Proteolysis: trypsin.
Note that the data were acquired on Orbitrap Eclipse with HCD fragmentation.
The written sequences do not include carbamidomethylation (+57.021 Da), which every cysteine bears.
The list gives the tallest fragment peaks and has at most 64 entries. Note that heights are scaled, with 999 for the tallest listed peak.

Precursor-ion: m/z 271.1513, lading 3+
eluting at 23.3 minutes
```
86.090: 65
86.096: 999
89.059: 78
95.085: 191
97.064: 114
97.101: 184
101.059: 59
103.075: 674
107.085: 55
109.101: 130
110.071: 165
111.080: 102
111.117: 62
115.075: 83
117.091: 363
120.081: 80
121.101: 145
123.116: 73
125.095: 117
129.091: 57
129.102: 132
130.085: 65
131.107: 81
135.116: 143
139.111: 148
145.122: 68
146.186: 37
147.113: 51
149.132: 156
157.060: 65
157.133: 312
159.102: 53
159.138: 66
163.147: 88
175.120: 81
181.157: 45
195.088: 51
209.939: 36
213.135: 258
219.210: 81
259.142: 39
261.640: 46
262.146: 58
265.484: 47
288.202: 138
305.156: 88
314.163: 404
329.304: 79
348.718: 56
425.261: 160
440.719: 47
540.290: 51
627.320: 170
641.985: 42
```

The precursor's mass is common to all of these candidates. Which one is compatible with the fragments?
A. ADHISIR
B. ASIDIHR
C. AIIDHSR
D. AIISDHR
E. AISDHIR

Answer: E

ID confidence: 0.98
Fragment annotation: 86.10 = L/I immonium, 314.16 = y5 2+, 157.13 = a2, 213.14 = y3 2+, 627.32 = y5, 110.07 = H immonium, 425.26 = y3, 288.20 = y2, 305.16 = y5-H2O 2+, 175.12 = y1, 540.29 = y4, 261.64 = y4-H2O 2+